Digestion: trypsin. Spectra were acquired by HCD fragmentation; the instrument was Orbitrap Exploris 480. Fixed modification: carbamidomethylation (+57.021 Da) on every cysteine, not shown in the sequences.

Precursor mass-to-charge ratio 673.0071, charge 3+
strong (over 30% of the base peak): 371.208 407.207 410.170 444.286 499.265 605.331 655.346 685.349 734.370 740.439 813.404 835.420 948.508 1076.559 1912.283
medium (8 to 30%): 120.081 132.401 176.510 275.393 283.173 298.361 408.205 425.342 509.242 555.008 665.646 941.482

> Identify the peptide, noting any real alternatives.
RVDQWQQQLTETLESR
ID confidence: very high

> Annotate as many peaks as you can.
y5 605.331
y6 +E 734.370
y7 +T 835.420
y8 +L 948.508
y9 +Q 1076.559
b3 +RVD 371.208
b4 +Q 499.265
b5 +W 685.349
b6 +Q 813.404
b6^2+ 407.207
b2-NH3^2+ 120.081

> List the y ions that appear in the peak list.
y5, y6, y7, y8 and y9.

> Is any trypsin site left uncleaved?
It contains 1, located after R1.

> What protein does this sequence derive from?
DmX-like protein 2 isoform X1 (LOC113503468, A0A7E5WLM7), residues 2655 to 2670.

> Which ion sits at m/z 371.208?
m/z 371.208 is labelled b3, which refers to the first 3 residues (RVD), charge 1+.